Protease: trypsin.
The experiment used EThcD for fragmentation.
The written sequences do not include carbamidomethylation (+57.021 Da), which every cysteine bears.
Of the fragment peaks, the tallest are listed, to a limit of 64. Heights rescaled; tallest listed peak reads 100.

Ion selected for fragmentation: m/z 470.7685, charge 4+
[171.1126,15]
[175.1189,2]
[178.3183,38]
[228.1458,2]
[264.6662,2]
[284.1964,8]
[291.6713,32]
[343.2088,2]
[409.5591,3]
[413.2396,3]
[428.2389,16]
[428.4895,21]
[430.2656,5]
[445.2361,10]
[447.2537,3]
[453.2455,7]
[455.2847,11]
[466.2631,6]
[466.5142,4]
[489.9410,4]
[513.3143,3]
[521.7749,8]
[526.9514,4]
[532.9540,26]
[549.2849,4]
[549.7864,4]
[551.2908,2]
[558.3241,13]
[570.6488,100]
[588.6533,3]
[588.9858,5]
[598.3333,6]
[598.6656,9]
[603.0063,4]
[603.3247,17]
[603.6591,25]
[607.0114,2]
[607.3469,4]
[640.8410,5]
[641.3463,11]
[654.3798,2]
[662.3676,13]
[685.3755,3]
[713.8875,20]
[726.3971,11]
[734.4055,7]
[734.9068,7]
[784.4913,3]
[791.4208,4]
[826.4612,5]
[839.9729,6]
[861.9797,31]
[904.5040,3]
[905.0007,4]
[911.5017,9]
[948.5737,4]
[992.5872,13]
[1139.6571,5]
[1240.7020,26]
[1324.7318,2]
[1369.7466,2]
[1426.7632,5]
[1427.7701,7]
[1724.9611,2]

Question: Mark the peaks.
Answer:
171.1126	b2+
175.1189	y1+
228.1458	z4++
264.6662	y5++
284.1964	b3+
343.2088	y3+
409.5591	y11+++
413.2396	b4+
428.2389	y15++++
428.4895	y15++++ M+1
430.2656	c4+
445.2361	z8++
447.2537	y12+++
453.2455	y8++
455.2847	z4+
466.2631	precursor-H2O++++
466.5142	precursor-H2O++++ M+1
489.9410	y13+++
513.3143	z5+H+
521.7749	y9++
532.9540	y14+++
549.2849	z10++
549.7864	z10++ M+1
558.3241	c5+
570.6488	y15+++
603.0063	z16+++
641.3463	z6+
654.3798	b6+
662.3676	z12++
685.3755	c12++
713.8875	c13++
726.3971	z13++
734.4055	y13++
734.9068	y13++ M+1
784.4913	c7+
826.4612	c15++
861.9797	c16++
992.5872	c9+
1139.6571	c10+
1240.7020	c11+
1324.7318	z12+H+
1369.7466	c12+
1426.7632	c13+
1427.7701	c13+ M+1

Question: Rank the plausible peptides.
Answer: GLLEQLIAHFTEGKPAR
Confidence: fairly confident